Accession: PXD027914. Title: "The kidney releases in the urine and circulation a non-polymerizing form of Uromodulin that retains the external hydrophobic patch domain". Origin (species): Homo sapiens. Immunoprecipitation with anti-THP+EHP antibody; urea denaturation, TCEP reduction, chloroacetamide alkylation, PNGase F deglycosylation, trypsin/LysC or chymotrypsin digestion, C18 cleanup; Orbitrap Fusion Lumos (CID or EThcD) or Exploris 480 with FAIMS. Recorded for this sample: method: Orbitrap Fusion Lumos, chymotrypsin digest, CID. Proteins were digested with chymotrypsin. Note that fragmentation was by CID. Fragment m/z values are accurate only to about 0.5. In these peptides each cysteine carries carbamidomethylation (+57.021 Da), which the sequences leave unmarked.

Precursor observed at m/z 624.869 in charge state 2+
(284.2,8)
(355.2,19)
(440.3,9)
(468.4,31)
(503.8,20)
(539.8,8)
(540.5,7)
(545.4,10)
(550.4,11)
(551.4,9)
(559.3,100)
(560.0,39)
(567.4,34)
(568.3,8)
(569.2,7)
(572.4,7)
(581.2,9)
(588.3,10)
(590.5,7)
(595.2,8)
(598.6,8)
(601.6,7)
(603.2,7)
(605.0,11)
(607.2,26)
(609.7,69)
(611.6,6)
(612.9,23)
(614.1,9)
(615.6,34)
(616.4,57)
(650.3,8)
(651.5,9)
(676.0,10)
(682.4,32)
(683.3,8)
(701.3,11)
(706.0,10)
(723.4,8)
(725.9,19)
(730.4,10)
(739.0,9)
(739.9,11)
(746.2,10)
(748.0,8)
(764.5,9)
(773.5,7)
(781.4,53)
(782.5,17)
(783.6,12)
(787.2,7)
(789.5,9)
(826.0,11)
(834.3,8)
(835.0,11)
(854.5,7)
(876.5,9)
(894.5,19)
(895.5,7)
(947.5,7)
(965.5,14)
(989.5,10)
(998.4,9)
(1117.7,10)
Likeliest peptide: VALAIVDGHLQL
Chance of being right: 0.99
Molecular formula: C57H97N15O16 | Monoisotopic mass: 1247.7238 Da | Backbone bonds with an ion: 8 of 11 | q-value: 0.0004 | Protein: Agrin (AGRN, O00468) | Residues: 1942-1953
Fragment ions:
* 284.2 = b3
* 355.2 = b4
* 440.3 = a5
* 468.4 = b5
* 539.8 = y10(2+)
* 559.3 = b11(2+)
* 567.4 = y5 or b6
* 615.6 = parent-H2O(2+)
* 682.4 = y6
* 683.3 = y6 isotope
* 781.4 = y7
* 782.5 = y7 isotope
* 876.5 = b9
* 894.5 = y8
* 895.5 = y8 isotope
* 947.5 = y9-H2O
* 965.5 = y9
* 989.5 = b10
* 1117.7 = b11